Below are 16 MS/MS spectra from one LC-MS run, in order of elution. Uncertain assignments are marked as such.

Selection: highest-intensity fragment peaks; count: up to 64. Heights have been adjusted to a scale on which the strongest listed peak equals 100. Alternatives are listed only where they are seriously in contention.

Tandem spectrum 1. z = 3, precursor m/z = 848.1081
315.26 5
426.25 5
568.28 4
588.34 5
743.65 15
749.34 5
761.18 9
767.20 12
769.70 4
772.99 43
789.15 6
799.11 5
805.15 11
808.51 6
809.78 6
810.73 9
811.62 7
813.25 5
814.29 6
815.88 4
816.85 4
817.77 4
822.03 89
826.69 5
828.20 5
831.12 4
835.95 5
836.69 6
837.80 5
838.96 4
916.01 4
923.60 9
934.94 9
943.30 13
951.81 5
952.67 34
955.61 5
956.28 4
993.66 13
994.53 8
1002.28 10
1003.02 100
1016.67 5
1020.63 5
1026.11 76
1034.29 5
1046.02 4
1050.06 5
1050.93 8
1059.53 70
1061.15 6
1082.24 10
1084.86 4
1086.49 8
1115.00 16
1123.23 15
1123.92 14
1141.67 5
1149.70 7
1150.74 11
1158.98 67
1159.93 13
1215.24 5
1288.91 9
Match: ILAQITGTEHLTESENDN[+0.9840]TKKAK
ID confidence: 40%
Competing matches: ILAQITGTEHLTESEN[+0.9840]DNTKKAK 20%
These differ only in where the modification sits.
Peak labels (top candidate):
568.28	y(10)++
808.51	y(14)++
923.60	y(16)++ +TE
1002.28	y(18)++ +TG
1123.23	y(20)++ +QI
1158.98	y(21)++ +A
772.99	y(21)+++
1215.24	y(22)++ +L
810.73	y(22)+++
426.25	b(4)
993.66	y(18)-H2O++
1026.11	b(19)-H2O++

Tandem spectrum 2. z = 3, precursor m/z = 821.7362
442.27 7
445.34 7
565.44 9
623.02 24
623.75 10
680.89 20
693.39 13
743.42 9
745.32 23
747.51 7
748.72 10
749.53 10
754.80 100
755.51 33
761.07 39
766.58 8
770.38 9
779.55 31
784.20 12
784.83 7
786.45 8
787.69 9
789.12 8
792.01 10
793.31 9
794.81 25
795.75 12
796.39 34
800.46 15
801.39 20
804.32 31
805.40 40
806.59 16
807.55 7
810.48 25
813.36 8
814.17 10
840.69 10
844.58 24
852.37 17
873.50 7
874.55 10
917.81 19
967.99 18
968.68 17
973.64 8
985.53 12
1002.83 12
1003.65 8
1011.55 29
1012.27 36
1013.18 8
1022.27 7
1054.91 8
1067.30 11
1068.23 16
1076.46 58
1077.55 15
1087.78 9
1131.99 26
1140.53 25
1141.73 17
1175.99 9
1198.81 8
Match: LAQESTMDVEN[+0.9840]DKQQLDEKLK
ID confidence: 50%
Competing matches: LAQESTMDVENDKQ[+0.9840]QLDEKLK 25%; LAQESTMDVENDKQQ[+0.9840]LDEKLK 15%
These differ only in where the modification sits.
Peak labels (top candidate):
873.50	y(7)
565.44	y(9)++ +KQ
623.02	y(10)++ +D
794.81	y(13)++ +VEN[+0.9840]
852.37	y(14)++ +D
917.81	y(15)++ +M
967.99	y(16)++ +T
1011.55	y(17)++ +S
1076.46	y(18)++ +E
1140.53	y(19)++ +Q
1175.99	y(20)++ +A
784.20	y(20)+++
442.27	b(4)
743.42	b(7)-H2O
745.32	y(6) or y(12)++

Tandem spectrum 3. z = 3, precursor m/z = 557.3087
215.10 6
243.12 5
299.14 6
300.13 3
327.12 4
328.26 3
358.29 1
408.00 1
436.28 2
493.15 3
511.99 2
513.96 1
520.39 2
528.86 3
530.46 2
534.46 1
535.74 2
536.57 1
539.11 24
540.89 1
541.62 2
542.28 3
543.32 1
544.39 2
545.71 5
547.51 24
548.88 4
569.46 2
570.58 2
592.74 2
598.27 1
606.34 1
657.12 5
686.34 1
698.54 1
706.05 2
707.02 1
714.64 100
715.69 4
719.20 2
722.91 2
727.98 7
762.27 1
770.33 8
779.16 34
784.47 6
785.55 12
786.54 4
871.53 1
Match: IEDEQAIGIQLQK[+57.0215]K
ID confidence: 60%
Competing matches: -
Peak labels:
493.15	y(8)++
657.12	y(11)++ +EQA
714.64	y(12)++ +D
779.16	y(13)++ +E
243.12	b(2) +IE
215.10	a(2)

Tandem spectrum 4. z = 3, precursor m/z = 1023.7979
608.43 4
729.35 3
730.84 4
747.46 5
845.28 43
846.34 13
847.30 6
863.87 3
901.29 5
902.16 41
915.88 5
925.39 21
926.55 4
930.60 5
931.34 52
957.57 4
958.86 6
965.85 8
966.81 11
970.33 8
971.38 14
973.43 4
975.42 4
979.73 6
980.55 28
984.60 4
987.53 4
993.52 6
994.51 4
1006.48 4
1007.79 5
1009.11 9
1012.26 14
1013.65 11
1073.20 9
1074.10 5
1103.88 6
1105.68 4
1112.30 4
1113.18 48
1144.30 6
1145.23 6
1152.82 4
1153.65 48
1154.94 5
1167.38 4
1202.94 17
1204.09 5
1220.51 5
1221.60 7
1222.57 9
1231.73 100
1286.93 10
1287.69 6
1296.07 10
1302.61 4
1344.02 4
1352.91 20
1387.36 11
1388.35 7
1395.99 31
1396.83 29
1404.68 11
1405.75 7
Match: MFSNQGVC[+57.0215]TLEIRKPSPYDGGTYC[+57.0215]C[+57.0215]K isolated at M+1
ID confidence: 30%
Competing matches: -
Peak labels:
845.28	y(7)
1220.51	y(10) +PYD
1404.68	y(12) +PS
1073.20	y(18)++
1202.94	y(20)++ +VC[+57.0215]
1395.99	y(24)++
608.43	b(5)
1013.65	y(17)-H2O++
846.34	y(7) M+1
1405.75	y(12) M+1

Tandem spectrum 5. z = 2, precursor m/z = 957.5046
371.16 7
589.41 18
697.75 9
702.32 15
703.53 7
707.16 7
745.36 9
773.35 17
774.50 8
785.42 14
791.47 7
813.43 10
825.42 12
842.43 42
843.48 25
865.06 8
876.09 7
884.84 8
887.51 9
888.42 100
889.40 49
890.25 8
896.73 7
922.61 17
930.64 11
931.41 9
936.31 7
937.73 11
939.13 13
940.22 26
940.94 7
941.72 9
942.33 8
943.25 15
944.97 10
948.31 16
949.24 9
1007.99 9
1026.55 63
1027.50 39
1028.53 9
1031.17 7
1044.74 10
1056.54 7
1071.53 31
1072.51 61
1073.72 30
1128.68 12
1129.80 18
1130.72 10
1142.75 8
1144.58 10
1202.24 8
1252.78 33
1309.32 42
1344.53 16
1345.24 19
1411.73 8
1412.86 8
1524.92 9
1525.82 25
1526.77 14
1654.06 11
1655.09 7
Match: RQFAAQAN[+0.9840]AIGPWIQNK
ID confidence: 98%
Competing matches: -
Calculated mass: 1912.9908 Da | Precursor mass error: +2.0 ppm | Bond coverage: 7 of 16 | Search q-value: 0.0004
Peak labels:
785.42	y(6)
842.43	y(7) +G
1026.55	y(9) +AI
1411.73	y(13)
702.32	b(6)
773.35	b(7) +A
888.42	b(8) +N[+0.9840]
1072.51	b(10) +AI
1525.82	b(14)
371.16	y(3)-H2O
825.42	y(7)-NH3
942.33	b(9)-NH3
745.36	a(7)
948.31	prec-H2O++
774.50	b(7) M+1
843.48	y(7) M+1
889.40	b(8) M+1
1027.50	y(9) M+1
1526.77	b(14) M+1

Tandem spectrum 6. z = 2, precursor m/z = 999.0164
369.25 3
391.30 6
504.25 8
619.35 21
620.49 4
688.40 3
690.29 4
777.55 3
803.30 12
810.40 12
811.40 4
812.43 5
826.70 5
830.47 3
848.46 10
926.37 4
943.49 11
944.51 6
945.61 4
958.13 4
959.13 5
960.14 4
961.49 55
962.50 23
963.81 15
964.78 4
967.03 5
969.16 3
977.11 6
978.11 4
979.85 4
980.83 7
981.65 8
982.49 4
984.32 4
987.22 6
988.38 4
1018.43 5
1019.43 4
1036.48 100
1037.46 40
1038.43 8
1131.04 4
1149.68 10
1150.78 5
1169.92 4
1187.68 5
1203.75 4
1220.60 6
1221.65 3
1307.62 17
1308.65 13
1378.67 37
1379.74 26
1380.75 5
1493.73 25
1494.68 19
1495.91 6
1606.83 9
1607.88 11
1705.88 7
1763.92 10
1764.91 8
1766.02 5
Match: YKVLN[+0.9840]ASAIPEGQYIDSK
ID confidence: 99%
Competing matches: -
Calculated mass: 1996.0153 Da | Precursor mass error: +1.5 ppm | Bond coverage: 10 of 17 | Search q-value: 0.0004
Peak labels:
810.40	y(7)
1036.48	y(9) +PE
1149.68	y(10) +I
1220.60	y(11) +A
1307.62	y(12) +S
1378.67	y(13) +A
1493.73	y(14) +N[+0.9840]
1606.83	y(15) +L
1705.88	y(16) +V
391.30	b(3) +YKV
504.25	b(4) +L
619.35	b(5) +N[+0.9840]
690.29	b(6) +A
777.55	b(7) +S
848.46	b(8) +A
961.49	b(9) +I
1187.68	b(11) +PE
1763.92	b(16)
1018.43	y(9)-H2O
830.47	b(8)-H2O
943.49	b(9)-H2O
620.49	b(5) M+1
811.40	y(7) M+1
962.50	b(9) M+1
1037.46	y(9) M+1
1150.78	y(10) M+1
1221.65	y(11) M+1
1308.65	y(12) M+1
1379.74	y(13) M+1
1494.68	y(14) M+1
1607.88	y(15) M+1
1764.91	b(16) M+1

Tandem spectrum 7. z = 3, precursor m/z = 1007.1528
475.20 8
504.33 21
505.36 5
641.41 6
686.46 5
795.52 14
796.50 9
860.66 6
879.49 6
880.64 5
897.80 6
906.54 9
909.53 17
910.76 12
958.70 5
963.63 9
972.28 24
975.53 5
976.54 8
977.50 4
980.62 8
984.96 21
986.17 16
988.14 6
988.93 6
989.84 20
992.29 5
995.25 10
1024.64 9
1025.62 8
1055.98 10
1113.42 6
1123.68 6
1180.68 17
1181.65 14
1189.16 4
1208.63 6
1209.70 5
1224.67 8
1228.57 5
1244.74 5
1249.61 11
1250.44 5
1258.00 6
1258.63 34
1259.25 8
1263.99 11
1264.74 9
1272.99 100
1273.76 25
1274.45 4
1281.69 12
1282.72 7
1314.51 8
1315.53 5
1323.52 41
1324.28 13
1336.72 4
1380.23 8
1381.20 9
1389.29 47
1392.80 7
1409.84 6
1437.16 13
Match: NKMTPSGYTLDQ[+0.9840]C[+57.0215]IQTGVDNPGHPFIK
ID confidence: 50%
Competing matches: NKMTPSGYTLDQC[+57.0215]IQ[+0.9840]TGVDNPGHPFIK 30%; NKMTPSGYTLDQC[+57.0215]IQTGVDN[+0.9840]PGHPFIK 5%
These differ only in where the modification sits.
Peak labels (top candidate):
504.33	y(4)
795.52	y(7) +PGH
909.53	y(8) +N
1024.64	y(9) +D
1123.68	y(10) +V
1180.68	y(11) +G
1281.69	y(12) +T
1409.84	y(13) +Q
906.54	y(16)++ +Q[+0.9840]C[+57.0215]I
1224.67	y(22)++
1272.99	y(23)++ +P
1323.52	y(24)++ +T
1389.29	y(25)++ +M
475.20	b(4)
879.49	b(8)
980.62	b(9) +T
1208.63	b(11) +LD
1055.98	b(19)++
1258.63	b(23)++
1437.16	b(26)++ +PFI
1249.61	b(23)-H2O++
505.36	y(4) M+1
796.50	y(7) M+1
880.64	b(8) M+1
1181.65	y(11) M+1
1209.70	b(11) M+1
1282.72	y(12) M+1

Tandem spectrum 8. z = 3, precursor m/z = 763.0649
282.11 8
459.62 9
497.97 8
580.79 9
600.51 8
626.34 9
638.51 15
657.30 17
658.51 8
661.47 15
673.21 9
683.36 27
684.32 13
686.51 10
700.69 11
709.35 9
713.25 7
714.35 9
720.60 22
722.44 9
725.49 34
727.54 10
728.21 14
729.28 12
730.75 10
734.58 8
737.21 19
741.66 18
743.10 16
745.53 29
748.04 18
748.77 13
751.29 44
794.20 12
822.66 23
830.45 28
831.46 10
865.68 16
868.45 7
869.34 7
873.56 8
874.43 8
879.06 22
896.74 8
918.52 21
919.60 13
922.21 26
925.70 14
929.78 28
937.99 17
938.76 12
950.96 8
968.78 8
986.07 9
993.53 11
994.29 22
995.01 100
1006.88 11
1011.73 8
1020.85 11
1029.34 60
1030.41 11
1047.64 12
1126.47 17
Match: IK[+58.0055]LEQQVDDLEGSLEQEKK
ID confidence: 40%
Competing matches: -
Peak labels:
661.47	y(5)
918.52	y(8) +GSL
1047.64	y(9) +E
580.79	y(10)++ +L
638.51	y(11)++ +D
745.53	y(13)++ +VD
873.56	y(15)++ +QQ
937.99	y(16)++ +E
725.49	y(18)+++ +K[+58.0055]L
1006.88	b(17)++
282.11	b(2)-H2O
919.60	y(8) M+1

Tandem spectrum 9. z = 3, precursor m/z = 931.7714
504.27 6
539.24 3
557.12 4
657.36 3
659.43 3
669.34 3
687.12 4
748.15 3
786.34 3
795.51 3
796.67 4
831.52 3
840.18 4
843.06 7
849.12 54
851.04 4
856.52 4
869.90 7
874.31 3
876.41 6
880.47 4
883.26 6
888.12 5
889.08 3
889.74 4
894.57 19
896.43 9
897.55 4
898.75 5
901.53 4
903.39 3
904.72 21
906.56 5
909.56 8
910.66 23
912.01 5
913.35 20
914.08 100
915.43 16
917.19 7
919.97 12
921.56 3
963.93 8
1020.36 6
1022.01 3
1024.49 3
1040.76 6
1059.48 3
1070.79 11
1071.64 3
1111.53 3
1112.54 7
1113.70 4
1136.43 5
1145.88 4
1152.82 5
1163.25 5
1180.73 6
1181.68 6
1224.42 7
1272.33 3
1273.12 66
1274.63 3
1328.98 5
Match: M[+15.9949]TPSGYTLDQ[+0.9840]C[+57.0215]IQTGVDNPGHPFIK
ID confidence: 60%
Competing matches: M[+15.9949]TPSGYTLDQC[+57.0215]IQ[+0.9840]TGVDNPGHPFIK 20%; M[+15.9949]TPSGYTLDQC[+57.0215]IQTGVDN[+0.9840]PGHPFIK 15%
These differ only in where the modification sits.
Peak labels (top candidate):
504.27	y(4)
795.51	y(7) +PGH
909.56	y(8) +N
1024.49	y(9) +D
1180.73	y(11) +GV
906.56	y(16)++
963.93	y(17)++ +D
1070.79	y(19)++ +TL
1152.82	y(20)++ +Y
1273.12	y(23)++ +PSG
849.12	y(23)+++
1111.53	b(10)
1181.68	y(11) M+1

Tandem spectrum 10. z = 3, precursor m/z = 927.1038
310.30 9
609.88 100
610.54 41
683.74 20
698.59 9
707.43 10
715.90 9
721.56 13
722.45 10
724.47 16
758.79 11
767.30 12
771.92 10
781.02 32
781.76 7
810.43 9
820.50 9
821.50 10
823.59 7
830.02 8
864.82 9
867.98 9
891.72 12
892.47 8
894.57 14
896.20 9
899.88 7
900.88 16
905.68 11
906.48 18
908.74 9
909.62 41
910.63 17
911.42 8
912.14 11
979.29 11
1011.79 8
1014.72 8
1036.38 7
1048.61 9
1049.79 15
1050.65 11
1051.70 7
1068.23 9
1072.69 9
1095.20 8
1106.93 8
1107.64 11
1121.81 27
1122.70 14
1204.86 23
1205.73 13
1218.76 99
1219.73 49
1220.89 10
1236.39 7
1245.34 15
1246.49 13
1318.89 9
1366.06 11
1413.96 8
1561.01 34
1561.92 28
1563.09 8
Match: FSKEEIDQM[+15.9949]FAAFPPDVTGNLDYK isolated at M+1
ID confidence: 70%
Competing matches: -
Peak labels:
310.30	y(2) +YK
810.43	y(7)
909.62	y(8) +V
1121.81	y(10) +PD
1218.76	y(11) +P
609.88	y(11)++
683.74	y(12)++ +F
1413.96	b(12)
707.43	b(12)++
1561.01	b(13) +F
781.02	b(13)++
891.72	y(8)-H2O
1107.64	b(9)-NH3
698.59	b(12)-H2O++
820.50	b(14)-H2O++
910.63	y(8) M+1
1122.70	y(10) M+1
1219.73	y(11) M+1
1561.92	b(13) M+1

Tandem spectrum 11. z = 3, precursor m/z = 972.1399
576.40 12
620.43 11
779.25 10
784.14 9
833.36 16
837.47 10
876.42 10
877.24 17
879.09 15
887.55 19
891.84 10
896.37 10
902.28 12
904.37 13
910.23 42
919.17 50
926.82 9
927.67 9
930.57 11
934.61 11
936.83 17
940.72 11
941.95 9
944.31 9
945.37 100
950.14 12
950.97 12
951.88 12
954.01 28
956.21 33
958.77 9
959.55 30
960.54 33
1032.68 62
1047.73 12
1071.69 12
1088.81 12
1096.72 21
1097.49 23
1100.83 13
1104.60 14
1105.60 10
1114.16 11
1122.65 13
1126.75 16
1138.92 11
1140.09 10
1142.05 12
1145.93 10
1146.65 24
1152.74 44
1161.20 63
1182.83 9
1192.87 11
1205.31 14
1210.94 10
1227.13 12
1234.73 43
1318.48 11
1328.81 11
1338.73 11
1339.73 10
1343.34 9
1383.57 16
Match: QGPYFQEPLTWKVTDDC[+57.0215]QVLLSC[+57.0215]K isolated at M+2
ID confidence: 70%
Competing matches: -
Peak labels:
620.43	y(5)
1122.65	y(9)
1338.73	y(11) +TD
876.42	y(14)++ +WKV
1096.72	y(18)++
910.23	y(22)+++
1097.49	b(18)++
833.36	b(7)-NH3
1383.57	b(23)++ or y(23)-H2O++
1339.73	y(11) M+1

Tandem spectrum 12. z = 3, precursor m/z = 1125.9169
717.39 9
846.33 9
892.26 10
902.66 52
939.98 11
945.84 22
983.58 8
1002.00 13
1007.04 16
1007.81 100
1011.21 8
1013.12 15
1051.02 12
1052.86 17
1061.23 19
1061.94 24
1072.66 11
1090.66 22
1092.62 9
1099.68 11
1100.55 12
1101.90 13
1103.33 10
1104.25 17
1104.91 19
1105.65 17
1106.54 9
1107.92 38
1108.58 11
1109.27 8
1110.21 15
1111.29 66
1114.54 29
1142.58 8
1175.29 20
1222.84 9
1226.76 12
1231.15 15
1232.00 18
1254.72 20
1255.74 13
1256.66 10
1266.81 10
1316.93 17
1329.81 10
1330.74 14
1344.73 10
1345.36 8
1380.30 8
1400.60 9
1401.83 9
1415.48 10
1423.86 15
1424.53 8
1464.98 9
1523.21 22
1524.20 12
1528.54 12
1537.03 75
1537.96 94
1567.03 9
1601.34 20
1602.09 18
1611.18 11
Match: LLEGEESRINLPIQTFSALNFRETSPEQR isolated at M+1
ID confidence: 80%
Competing matches: -
Peak labels:
717.39	y(6)
846.33	y(7) +E
892.26	y(15)++
1061.23	y(18)++ +PIQ
1231.15	y(21)++ +INL
1254.72	b(11)
1464.98	b(13) +PI
1329.81	b(23)++
1380.30	b(24)++ +T
1423.86	b(25)++ +S
1537.03	b(27)++ +PE
1255.74	b(11) M+1

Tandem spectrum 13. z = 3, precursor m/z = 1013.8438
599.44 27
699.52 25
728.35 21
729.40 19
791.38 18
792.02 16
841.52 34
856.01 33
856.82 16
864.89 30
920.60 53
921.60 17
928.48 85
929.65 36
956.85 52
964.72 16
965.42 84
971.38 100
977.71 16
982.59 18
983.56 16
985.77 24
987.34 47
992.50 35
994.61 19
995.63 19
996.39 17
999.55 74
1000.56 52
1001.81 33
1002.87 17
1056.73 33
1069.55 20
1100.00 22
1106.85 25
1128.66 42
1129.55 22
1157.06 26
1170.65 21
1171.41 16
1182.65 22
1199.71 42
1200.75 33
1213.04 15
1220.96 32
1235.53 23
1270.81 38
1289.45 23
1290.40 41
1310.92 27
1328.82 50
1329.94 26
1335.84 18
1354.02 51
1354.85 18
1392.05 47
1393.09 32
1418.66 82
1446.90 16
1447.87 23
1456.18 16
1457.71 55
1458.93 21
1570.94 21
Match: KQLEAEKLELQ[+0.9840]SALEEAEASLEHEEGK
ID confidence: 80%
Competing matches: KQLEAEKLELQSALEEAEASLEHEEGK isolated at M+1 15%
Deamidation and a 13C precursor both add about 1 Da.
Peak labels (top candidate):
599.44	y(5)
728.35	y(6) +E
841.52	y(7) +L
928.48	y(8) +S
999.55	y(9) +A
1128.66	y(10) +E
1199.71	y(11) +A
1328.82	y(12) +E
1457.71	y(13) +E
1570.94	y(14) +L
864.89	y(16)++ +SA
1335.84	y(24)++
1392.05	y(25)++ +L
1456.18	y(26)++ +Q
971.38	y(26)+++
699.52	b(6)
1069.55	b(9) +KLE
792.02	b(14)++
956.85	b(17)++ +EEA
1056.73	b(19)++ +EA
1157.06	b(21)++ +SL
1418.66	b(25)++
982.59	y(9)-NH3
1182.65	y(11)-NH3 or b(10)
1000.56	y(9) M+1
1129.55	y(10) M+1
1200.75	y(11) M+1
1329.94	y(12) M+1

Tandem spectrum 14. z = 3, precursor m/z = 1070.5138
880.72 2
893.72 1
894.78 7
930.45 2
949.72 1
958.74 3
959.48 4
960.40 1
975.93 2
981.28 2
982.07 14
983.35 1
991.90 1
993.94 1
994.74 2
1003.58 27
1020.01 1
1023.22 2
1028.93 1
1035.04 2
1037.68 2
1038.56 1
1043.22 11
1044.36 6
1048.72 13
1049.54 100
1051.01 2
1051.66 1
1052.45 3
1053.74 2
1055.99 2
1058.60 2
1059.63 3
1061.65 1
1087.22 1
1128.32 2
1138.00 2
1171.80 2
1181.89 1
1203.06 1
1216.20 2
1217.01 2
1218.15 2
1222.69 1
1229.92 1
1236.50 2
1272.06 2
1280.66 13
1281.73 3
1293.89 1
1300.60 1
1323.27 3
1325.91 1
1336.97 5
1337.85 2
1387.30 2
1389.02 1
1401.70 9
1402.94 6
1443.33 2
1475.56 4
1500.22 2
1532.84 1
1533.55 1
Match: SDLSRELEEISERLEEAGGATSAQ[+0.9840]IEM[+15.9949]NK
ID confidence: 35%
Competing matches: SDLSRELEEISERLEEAGGATSAQIEM[+15.9949]NK isolated at M+1 30%; SDLSRELEEISER[+0.9840]LEEAGGATSAQIEM[+15.9949]NK 10%
Peak labels (top candidate):
975.93	y(18)++
1003.58	y(27)+++
1059.63	b(9)
958.74	b(16)++
1051.01	b(19)++ +AGG
1216.20	b(23)++
1280.66	b(24)++ +Q[+0.9840]
1401.70	b(26)++ +IE

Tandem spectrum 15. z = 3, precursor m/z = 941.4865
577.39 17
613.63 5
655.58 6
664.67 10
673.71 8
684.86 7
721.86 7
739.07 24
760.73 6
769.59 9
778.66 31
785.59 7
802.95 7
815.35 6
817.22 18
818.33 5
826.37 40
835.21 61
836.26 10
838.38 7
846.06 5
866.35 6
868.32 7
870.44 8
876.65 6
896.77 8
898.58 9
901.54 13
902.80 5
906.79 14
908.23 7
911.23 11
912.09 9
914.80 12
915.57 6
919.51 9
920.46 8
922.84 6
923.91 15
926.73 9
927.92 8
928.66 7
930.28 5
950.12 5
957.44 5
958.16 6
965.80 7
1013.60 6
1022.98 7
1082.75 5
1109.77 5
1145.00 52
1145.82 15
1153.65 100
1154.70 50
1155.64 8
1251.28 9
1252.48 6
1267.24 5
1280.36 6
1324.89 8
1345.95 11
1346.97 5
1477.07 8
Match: VIFHPEFLSSTSPLLPVDYEEFVR isolated at M+1
ID confidence: 35%
Competing matches: -
Peak labels:
957.44	y(7)
1153.65	y(9) +PV
739.07	y(12)++ +PLL
876.65	y(15)++ +STS
870.44	b(7)
721.86	b(13)++
778.66	b(14)++ +L
835.21	b(15)++ +L
769.59	b(14)-H2O++
923.91	b(17)-H2O++
1154.70	y(9) M+1

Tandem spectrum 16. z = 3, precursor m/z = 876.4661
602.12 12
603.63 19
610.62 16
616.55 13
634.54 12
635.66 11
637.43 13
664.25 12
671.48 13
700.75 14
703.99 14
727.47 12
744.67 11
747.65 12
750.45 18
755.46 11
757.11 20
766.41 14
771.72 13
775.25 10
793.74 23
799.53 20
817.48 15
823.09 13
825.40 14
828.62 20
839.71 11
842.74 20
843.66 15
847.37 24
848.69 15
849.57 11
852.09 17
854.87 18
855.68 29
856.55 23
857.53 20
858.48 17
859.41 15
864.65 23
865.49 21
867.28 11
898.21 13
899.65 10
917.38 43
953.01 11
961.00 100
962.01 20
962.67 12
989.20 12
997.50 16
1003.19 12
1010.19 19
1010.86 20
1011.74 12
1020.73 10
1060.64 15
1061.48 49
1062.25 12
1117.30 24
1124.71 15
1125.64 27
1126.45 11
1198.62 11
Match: GSSFQTVSALFRENLNKLMTNLR isolated at M+1
ID confidence: 80%
Competing matches: GSSFQTVSALFREN[+0.9840]LNKLMTNLR 10%; GSSFQTVSALFRENLN[+0.9840]KLMTNLR 5%
Deamidation and a 13C precursor both add about 1 Da.
Peak labels (top candidate):
917.38	y(15)++
961.00	y(16)++ +S
1010.19	y(17)++ +V
1060.64	y(18)++ +T
1124.71	y(19)++ +Q
1125.64	b(11)
1126.45	b(11) M+1

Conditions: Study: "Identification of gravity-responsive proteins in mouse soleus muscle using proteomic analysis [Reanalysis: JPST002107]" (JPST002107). Sample from Mus musculus. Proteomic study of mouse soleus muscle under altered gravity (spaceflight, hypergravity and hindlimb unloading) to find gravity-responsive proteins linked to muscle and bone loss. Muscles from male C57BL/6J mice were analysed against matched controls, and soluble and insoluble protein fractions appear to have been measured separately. The digest was prepared with trypsin. Tandem mass spectra were obtained on LTQ Orbitrap Elite by means of CID fragmentation. Fragment masses are of low resolution, good to about 0.5 m/z.